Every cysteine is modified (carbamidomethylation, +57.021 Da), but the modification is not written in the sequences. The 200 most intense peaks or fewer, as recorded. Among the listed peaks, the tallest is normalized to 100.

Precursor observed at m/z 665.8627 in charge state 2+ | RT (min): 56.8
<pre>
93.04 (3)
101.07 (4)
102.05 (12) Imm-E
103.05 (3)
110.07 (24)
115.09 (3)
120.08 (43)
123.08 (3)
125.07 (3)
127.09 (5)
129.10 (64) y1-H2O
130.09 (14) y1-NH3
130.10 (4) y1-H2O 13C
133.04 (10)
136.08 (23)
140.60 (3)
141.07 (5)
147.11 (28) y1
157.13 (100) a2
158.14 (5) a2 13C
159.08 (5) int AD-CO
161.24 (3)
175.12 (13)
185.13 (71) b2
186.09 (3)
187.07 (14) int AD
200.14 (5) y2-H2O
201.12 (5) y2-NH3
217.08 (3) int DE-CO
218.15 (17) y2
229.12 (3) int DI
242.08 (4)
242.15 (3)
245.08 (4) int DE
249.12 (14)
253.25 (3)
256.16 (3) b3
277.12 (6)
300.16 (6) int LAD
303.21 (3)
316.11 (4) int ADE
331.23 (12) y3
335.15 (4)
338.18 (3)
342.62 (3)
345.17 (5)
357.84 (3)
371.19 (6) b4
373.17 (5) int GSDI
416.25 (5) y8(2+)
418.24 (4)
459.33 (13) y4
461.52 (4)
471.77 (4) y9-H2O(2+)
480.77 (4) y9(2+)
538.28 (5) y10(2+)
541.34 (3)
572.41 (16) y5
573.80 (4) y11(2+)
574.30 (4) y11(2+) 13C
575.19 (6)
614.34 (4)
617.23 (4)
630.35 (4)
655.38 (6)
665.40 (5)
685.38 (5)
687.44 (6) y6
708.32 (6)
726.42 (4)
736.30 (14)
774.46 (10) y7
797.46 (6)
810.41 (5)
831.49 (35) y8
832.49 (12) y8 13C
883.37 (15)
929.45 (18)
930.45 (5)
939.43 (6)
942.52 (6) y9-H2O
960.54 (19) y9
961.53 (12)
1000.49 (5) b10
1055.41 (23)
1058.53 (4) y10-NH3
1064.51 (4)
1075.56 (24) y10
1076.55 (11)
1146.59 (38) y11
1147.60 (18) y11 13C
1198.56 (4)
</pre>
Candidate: ALADEGSDIKLAK [99%]
Modified residues: none
Monoisotopic mass: 1329.7140 Da
Backbone bonds with an ion: 11 of 12
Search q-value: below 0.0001
From protein: Protein disulfide-isomerase (MEDL_49254, A0A8S3TYR7)
Precursor neutral mass: 1329.711 Da
Order not shown by the fragments: A1-L2

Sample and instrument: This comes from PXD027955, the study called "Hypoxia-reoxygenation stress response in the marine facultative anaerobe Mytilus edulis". organism=Mytilus edulis. Recorded for this sample: material: digestive gland mitochondria; extract: phosphoprotein enrichment; treatment: hypoxia-reoxygenation (10 min anoxia, 15 min reoxygenation). The proteins were cleaved with trypsin. Mass spectrometer: Q Exactive.